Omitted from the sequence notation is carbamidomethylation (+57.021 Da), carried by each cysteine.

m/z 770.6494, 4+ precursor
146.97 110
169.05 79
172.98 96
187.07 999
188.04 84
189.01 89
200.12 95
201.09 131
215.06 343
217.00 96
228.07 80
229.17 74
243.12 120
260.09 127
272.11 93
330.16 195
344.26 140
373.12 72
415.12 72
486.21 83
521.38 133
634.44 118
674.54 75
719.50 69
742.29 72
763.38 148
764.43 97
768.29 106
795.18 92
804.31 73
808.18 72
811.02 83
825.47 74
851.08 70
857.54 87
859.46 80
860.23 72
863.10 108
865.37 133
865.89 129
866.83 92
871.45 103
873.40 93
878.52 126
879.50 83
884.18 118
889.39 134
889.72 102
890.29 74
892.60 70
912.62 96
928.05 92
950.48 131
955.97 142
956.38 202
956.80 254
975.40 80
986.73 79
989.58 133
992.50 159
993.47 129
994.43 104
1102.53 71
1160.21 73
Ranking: unidentified
Neutral mass: 3078.568 Da

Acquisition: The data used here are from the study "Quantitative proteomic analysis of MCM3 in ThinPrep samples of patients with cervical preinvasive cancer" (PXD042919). Sample from Homo sapiens. Enzyme: trypsin. MS2 resolution: low (0.5 m/z tolerance).